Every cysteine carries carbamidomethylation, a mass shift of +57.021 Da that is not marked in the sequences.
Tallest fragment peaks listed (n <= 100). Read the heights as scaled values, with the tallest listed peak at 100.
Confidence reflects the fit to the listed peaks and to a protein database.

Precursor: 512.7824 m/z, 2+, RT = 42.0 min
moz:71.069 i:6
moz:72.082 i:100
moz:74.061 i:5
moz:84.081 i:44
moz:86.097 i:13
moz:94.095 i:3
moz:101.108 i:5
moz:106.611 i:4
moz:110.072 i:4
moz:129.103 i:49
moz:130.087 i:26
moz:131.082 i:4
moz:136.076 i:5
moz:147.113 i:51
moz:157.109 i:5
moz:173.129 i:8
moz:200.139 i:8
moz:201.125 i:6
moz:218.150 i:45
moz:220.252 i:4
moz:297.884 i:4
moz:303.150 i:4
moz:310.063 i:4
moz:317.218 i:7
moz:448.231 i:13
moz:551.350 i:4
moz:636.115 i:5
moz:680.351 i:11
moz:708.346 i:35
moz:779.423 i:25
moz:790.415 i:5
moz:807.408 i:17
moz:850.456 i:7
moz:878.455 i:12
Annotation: 147.113 -> y1; 218.150 -> y2; 317.218 -> y3; 448.231 -> b4; 708.346 -> b6; 807.408 -> b7; 878.455 -> b8; 129.103 -> y1-H2O; 130.087 -> y1-NH3; 200.139 -> y2-H2O; 201.125 -> y2-NH3; 680.351 -> a6; 779.423 -> a7; 850.456 -> a8; 72.082 -> imm V; 84.081 -> imm K-NH3; 101.108 -> imm K; 136.076 -> imm Y
Peptide matches:
1. RYGAPYVAK - very high
Formula: C48H73N13O12 | Mass error: +0.1 ppm | Bonds covered: 4 of 8 | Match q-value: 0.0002 | Species: Leishmania tarentolae | Residues the ladder does not order: R1-A4, P5-Y6

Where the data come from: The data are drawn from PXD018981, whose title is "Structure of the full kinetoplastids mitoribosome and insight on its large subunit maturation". Species in the dataset: Leishmania tarentolae and Trypanosoma cruzi cruzi. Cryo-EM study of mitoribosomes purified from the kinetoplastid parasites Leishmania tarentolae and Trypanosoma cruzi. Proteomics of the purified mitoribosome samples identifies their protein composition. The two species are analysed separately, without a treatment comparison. The sample was digested using trypsin. Measured on Q Exactive.